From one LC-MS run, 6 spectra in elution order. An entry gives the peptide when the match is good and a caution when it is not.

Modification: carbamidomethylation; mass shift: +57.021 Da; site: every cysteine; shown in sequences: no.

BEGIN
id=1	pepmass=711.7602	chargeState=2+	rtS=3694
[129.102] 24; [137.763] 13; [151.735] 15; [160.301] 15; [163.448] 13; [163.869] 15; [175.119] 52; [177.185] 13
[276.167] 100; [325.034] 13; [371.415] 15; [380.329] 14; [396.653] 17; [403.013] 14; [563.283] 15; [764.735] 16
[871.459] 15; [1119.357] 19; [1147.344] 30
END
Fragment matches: none
Assignment: unknown

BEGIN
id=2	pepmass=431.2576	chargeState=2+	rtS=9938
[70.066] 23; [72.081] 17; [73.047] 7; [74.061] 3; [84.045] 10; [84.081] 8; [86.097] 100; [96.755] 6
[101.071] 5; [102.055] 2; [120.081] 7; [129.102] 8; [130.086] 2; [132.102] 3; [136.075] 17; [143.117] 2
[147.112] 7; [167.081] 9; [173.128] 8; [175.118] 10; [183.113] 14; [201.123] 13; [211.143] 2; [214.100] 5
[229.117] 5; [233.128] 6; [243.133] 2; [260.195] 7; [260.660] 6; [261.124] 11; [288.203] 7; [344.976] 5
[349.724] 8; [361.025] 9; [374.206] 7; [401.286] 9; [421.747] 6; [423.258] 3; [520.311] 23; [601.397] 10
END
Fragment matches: 147.112 [y1]; 260.195 [y2]; 423.258 [y3]; 520.311 [y4]; 260.660 [y4(2+)]; 229.117 [b2]; 129.102 [y1-H2O]; 130.086 [y1-NH3]; 102.055 [a1]; 201.123 [a2]; 211.143 [int LP]; 233.128 [int PY-CO]; 261.124 [int PY]; 374.206 [int LPY]; 70.066 [imm(P)]; 72.081 [imm(V)]; 84.045 [imm(E-H2O)]; 84.081 [imm(K-NH3)]; 86.097 [imm(L/I)]; 136.075 [imm(Y)]
Assignment: EVLPYLK 0.45; or ELVPYIK 0.25
The fragments do not clearly separate these candidates.

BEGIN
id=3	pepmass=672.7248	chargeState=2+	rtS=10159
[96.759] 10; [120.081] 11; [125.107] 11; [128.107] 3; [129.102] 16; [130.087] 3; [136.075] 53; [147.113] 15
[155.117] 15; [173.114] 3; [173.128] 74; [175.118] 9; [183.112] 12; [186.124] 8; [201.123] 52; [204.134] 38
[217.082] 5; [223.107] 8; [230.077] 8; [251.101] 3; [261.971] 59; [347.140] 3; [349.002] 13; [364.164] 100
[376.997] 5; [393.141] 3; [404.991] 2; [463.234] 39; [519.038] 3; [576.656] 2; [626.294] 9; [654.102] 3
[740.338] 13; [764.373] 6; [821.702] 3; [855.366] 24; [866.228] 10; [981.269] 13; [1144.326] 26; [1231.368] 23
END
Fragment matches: none
Assignment: no reliable match

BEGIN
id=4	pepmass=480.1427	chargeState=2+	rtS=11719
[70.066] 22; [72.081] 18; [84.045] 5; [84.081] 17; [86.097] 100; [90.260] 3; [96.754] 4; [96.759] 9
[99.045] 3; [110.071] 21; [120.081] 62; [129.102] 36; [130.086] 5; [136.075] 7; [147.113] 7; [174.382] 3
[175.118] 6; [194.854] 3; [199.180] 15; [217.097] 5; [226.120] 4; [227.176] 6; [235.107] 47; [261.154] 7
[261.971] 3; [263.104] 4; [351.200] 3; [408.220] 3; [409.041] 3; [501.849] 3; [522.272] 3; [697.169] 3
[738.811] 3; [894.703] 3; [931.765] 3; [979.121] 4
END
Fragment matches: none
Assignment: not identified

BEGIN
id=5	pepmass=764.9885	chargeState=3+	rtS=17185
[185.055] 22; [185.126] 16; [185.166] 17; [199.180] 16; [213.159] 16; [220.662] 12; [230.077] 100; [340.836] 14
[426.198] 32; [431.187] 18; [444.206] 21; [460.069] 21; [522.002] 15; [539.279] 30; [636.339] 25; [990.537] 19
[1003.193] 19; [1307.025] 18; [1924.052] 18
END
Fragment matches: none
Assignment: no peptide assigned

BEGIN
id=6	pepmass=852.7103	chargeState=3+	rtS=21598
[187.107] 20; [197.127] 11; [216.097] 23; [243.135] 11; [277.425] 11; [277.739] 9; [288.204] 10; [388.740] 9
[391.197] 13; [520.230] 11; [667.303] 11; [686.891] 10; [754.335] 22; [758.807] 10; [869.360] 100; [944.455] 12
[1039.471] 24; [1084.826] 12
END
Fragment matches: none
Assignment: no confident match

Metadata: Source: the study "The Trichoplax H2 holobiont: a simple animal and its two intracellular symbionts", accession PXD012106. The sample was sourced from Trichoplax sp. H2. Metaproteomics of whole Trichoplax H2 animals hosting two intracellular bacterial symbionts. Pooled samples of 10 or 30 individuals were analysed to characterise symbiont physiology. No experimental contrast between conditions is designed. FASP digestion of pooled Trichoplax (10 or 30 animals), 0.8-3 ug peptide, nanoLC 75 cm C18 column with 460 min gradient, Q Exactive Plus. Recorded for this sample: material: whole animals. Protein digestion was performed with trypsin. For these spectra the fragmentation method was HCD.